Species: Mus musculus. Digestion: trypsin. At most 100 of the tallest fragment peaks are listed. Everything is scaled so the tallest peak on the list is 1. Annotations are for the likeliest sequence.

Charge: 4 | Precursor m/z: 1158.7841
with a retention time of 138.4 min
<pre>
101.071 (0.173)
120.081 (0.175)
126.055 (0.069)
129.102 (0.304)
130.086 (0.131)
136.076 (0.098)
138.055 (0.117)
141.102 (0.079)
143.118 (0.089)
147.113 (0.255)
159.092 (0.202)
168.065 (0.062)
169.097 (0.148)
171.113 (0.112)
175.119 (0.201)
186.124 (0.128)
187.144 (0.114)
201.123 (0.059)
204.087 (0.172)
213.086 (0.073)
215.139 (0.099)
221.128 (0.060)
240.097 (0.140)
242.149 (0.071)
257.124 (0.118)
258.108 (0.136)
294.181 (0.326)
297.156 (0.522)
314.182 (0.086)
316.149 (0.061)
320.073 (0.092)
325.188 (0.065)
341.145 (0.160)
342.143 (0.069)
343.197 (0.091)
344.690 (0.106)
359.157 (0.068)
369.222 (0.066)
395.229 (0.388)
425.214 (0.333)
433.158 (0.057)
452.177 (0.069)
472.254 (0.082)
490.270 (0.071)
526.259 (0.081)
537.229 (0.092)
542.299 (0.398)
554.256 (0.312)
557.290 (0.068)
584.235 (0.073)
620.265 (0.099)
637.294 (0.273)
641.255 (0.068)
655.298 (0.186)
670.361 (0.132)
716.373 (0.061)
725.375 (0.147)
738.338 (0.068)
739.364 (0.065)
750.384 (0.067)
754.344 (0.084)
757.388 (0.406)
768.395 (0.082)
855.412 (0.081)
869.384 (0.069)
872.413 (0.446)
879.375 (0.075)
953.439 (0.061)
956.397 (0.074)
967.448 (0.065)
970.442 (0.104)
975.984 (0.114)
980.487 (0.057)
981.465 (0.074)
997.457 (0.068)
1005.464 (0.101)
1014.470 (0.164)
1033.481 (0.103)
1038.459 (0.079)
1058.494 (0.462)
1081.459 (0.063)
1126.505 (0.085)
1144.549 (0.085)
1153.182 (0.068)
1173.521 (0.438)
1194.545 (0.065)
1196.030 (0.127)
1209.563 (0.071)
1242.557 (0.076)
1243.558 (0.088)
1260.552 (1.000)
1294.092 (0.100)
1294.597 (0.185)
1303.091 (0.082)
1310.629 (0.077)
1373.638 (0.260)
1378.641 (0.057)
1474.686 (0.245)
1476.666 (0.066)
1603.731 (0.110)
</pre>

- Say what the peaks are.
  y1 = 147.113 | y2 = 294.181 | y3 = 395.229 | y4 = 542.299 | y5 = 670.361 | y6 = 757.388 | y7 = 872.413 | y8 = 1058.494 | y9 = 1173.521 | y10 = 1260.552 | y11 = 1373.638 | y12 = 1474.686 | y13 = 1603.731 | y17++ = 1014.470 | b2 = 171.113 | b3 = 242.149 | b4 = 343.197 | b5 = 490.270 | b6 = 641.255 | b7 = 754.344 | b9 = 997.457 | b10 = 1126.505 | b12 = 1310.629 | b18++ = 1038.459 | b21++ = 1196.030 | b23++ = 1303.091 | y1-H2O = 129.102 | y1-NH3 = 130.086 | y17-H2O++ = 1005.464 | b4-H2O = 325.188 | b5-H2O = 472.254 | b22-H2O++ = 1243.558 | b23-H2O++ = 1294.092 | a2 = 143.118 | int. PA-CO = 141.102 | int. PA = 169.097 | int. LT-CO = 187.144 | int. LS = 201.123 | int. LT = 215.139 | int. QE-H2O = 240.097 | int. QQ = 257.124 | int. QE = 258.108 | int. PAQ = 297.156 | int. DLS = 316.149 | int. QET-H2O = 341.145 | int. QET = 359.157 | int. PAQQ = 425.214 | int. PAQQE = 554.256 | immonium Q = 101.071 | immonium F = 120.081 | immonium Y = 136.076 | immonium W = 159.092 | b23-H2O++ M+1 = 1294.597

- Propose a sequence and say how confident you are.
  GLATFC(+47.98)LDKEALKDEYDDLSDLTPAQQETLSDWDSQFTFK (prob. 90%)

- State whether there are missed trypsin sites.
  The sequence shows 2: after K9 and K13.

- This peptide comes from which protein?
  Membrane-associated progesterone receptor component 1 (Pgrmc1, O55022), residues 124 to 163.